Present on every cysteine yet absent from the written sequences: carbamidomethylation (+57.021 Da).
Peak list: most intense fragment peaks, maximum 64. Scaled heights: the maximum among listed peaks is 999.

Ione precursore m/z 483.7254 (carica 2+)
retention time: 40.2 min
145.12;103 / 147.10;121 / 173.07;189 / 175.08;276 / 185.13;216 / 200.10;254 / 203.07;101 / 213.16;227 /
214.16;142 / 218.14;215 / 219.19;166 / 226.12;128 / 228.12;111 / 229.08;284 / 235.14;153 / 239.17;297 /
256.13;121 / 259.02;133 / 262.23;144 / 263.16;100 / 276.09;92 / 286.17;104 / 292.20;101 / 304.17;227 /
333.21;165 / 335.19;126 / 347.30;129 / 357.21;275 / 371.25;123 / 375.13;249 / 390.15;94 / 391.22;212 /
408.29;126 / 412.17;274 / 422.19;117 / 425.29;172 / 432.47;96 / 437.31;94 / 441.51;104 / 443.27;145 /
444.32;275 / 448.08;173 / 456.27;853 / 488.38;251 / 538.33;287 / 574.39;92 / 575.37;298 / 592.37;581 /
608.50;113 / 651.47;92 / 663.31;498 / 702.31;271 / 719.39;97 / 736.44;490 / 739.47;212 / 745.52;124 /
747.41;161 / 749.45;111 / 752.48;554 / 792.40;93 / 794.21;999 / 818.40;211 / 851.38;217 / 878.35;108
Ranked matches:
1) TAMALGCDK - 0.99
Modified residues: only the fixed ones; Elemental formula: C38H67N11O14S2; Calculated monoisotopic mass: 965.4310 Da; Matched intensity: 29%; Bonds covered: 7 of 8; Protein match: Electron transfer flavoprotein subunit beta (CGC20_27175, A0A3S7WYW8); Location: 80-88; Protein's organism: Leishmania donovani; Precursor neutral mass: 965.436 Da
Annotated peaks:
- 147.10: y1
- 262.23: y2
- 422.19: y3
- 592.37: y5
- 663.31: y6
- 794.21: y7
- 173.07: b2
- 304.17: b3
- 375.13: b4
- 488.38: b5
- 286.17: b3-H2O
- 357.21: b4-H2O
- 145.12: a2
- 276.09: a3

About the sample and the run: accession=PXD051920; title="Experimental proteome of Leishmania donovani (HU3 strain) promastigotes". Sample from Leishmania donovani. The sample: strain: HU3; material: promastigote cells; time: mid-logarithmic growth phase; medium: RPMI with 10% fetal bovine serum and hemin. Proteins were cut into peptides with trypsin. The experiment used LTQ Orbitrap Velos as its mass spectrometer. Expect fragment mass errors of up to 0.5 m/z.